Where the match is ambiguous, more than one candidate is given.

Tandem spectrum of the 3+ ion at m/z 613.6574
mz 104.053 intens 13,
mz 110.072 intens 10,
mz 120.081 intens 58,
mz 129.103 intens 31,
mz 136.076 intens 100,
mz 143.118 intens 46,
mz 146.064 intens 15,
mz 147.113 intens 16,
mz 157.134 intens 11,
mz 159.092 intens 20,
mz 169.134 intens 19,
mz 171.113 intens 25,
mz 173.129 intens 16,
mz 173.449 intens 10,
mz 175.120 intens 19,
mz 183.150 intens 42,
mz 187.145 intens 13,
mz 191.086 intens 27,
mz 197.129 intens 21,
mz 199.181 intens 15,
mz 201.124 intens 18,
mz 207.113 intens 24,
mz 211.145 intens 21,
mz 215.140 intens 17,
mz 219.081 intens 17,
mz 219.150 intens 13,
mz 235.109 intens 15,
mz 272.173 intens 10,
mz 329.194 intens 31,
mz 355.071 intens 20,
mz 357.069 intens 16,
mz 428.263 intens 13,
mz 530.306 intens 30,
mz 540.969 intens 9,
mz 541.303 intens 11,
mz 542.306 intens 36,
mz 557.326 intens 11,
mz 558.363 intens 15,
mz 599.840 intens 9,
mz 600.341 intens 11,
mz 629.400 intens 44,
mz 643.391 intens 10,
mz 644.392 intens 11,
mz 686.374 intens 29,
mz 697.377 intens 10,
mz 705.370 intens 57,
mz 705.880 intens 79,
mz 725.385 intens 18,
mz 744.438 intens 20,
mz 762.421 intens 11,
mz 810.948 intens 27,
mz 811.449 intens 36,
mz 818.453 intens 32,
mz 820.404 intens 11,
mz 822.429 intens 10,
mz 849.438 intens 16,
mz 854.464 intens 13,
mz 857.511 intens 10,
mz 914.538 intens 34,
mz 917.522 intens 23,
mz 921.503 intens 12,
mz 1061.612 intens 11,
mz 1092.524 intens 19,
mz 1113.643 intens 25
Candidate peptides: {"MSPLPDHFGITLGNALR": "very strong"}
Modified residues: none; Calculated mass: 1837.9509 Da; Intensity explained: 32%; Bonds covered: 11 of 16; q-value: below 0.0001; Observed mass: 1837.950 Da; Residues the ladder does not order: P5-D6, G9-I10, G13-L16
Assigned peaks:
m/z 175.120: y1 +R
m/z 530.306: y5
m/z 643.391: y6 +L
m/z 744.438: y7 +T
m/z 914.538: y9 +GI
m/z 1061.612: y10 +F
m/z 599.840: y11(2+) +H
m/z 705.880: y13(2+) +PD
m/z 762.421: y14(2+) +L
m/z 810.948: y15(2+) +P
m/z 540.969: y15(3+)
m/z 854.464: y16(2+) +S
m/z 219.081: b2 +MS
m/z 191.086: a2
m/z 104.053: imm(M)
m/z 110.072: imm(H)
m/z 120.081: imm(F)
m/z 541.303: y15(3+)+i
m/z 600.341: y11(2+)+i
m/z 811.449: y15(2+)+i

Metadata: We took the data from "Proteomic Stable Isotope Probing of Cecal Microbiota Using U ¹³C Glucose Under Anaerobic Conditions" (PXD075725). Sample conditions: organism: mouse cecal microbiota; treatment: 100% U-13C glucose labelling; medium: deoxygenated M9 medium with 0.3 g/L sodium thioglycolate; setting: anaerobic incubation. The protease used was trypsin. Fragmentation: HCD; instrument: Orbitrap Fusion Lumos.